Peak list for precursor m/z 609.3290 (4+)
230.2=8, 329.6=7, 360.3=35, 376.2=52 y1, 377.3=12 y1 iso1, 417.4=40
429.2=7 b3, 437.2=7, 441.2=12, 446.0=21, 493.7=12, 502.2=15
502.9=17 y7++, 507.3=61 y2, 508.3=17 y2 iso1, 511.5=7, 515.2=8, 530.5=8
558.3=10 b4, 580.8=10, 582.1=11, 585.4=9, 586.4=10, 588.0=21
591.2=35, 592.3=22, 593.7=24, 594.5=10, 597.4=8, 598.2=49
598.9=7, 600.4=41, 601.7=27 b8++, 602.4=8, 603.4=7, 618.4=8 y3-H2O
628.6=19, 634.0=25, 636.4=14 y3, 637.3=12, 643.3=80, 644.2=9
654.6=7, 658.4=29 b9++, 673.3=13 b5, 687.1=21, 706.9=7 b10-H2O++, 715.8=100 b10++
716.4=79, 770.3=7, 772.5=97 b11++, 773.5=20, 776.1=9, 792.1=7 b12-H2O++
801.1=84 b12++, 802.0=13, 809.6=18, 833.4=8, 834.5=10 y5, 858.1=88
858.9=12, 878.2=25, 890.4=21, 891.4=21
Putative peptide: [TMT6plex]-GAAEDGDK[TMT6plex]LDIGN[Ammonia-loss]TEMK[TMT6plex] (fair)
Measured neutral mass: 2433.287 Da

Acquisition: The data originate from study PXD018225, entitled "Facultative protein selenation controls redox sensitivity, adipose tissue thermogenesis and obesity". The sample was obtained from Mus musculus. The protein sample was treated with trypsin for digestion. Fragmentation by CID; spectra measured on LTQ Orbitrap Velos. Fragment tolerance: 0.5 m/z.